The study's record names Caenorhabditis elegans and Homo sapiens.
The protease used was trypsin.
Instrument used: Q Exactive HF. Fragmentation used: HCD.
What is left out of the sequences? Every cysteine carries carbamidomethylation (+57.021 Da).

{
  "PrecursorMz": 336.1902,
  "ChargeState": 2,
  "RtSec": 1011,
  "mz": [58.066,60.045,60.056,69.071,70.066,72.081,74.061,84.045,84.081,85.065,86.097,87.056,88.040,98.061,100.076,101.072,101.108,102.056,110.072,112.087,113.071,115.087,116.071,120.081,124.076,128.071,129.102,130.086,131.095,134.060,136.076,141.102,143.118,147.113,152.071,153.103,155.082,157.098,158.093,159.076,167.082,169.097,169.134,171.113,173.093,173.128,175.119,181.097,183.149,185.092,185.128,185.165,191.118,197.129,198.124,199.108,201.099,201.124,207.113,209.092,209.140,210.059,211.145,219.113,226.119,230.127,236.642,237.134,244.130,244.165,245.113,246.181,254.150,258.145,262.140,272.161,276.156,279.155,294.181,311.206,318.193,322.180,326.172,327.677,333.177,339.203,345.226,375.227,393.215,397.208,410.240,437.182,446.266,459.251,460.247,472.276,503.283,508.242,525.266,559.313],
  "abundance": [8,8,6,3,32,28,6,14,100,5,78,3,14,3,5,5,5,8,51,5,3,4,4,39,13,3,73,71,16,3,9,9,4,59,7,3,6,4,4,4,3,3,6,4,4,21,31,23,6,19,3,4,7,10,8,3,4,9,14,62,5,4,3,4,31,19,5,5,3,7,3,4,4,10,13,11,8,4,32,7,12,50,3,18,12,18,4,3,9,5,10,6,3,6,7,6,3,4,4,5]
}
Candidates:
1. APGAEVK (likely)
Fragment ions: 70.066 is Imm-P, 72.081 is Imm-V, 84.045 is Imm-E-H2O, 84.081 is Imm-K-NH3, 101.108 is Imm-K, 102.056 is Imm-E, 129.102 is y1-H2O, 130.086 is y1-NH3, 141.102 is a2, 147.113 is y1, 169.097 is b2, 198.124 is a3, 226.119 is b3, 246.181 is y2, 327.677 is precursor-NH3²⁺, 375.227 is y3, 446.266 is y4, 503.283 is y5, 525.266 is b6